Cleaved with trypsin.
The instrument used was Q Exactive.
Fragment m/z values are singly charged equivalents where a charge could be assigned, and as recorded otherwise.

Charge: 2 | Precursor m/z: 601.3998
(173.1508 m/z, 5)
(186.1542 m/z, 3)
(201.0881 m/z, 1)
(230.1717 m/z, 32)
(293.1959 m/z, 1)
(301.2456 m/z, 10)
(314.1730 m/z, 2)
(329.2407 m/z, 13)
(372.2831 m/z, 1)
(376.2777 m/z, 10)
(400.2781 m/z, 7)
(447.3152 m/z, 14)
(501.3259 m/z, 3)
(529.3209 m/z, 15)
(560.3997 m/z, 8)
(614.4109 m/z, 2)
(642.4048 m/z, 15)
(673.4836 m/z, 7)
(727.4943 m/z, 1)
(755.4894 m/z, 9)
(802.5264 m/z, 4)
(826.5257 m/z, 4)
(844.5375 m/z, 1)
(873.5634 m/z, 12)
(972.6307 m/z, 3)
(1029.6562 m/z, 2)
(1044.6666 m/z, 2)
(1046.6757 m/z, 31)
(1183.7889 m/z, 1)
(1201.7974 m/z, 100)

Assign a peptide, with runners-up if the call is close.
[TMT6plex]-VAELIAK[TMT6plex]
Confidence: high, 99%

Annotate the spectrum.
int AE: 201.0881
whole tag: 230.1717
a1: 301.2456
int AEL: 314.1730
b1: 329.2407
a2: 372.2831
y1: 376.2777
b2: 400.2781
y2: 447.3152
a3: 501.3259
b3: 529.3209
y3: 560.3997
a4: 614.4109
b4: 642.4048
y4: 673.4836
a5: 727.4943
b5: 755.4894
y5: 802.5264
b6: 826.5257
y6: 873.5634
parent: 1201.7974

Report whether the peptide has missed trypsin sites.
No site was missed.